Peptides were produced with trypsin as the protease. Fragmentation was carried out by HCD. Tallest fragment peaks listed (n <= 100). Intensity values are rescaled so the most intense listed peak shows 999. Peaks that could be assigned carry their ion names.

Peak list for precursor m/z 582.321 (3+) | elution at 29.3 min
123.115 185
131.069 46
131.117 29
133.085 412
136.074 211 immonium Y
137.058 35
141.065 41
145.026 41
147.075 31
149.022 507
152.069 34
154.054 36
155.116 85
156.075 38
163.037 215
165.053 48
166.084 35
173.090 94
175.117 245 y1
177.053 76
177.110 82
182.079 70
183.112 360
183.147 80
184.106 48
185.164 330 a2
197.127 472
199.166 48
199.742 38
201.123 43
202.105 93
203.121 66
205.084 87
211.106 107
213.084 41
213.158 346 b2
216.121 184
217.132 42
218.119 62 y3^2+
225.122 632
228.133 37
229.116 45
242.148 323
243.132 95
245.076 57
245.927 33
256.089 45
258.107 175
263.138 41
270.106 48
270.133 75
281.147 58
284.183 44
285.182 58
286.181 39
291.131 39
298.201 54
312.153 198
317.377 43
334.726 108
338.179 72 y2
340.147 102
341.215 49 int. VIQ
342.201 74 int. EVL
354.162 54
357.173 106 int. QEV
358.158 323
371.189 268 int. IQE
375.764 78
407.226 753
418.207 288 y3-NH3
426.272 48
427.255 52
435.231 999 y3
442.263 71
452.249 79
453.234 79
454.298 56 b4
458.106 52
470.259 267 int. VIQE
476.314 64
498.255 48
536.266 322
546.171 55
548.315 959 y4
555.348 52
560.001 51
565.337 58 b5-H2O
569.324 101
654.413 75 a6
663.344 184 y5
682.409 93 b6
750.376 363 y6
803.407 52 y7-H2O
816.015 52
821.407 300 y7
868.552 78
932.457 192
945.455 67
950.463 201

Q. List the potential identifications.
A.
  IVIQEVLEASDIPYR - 0.99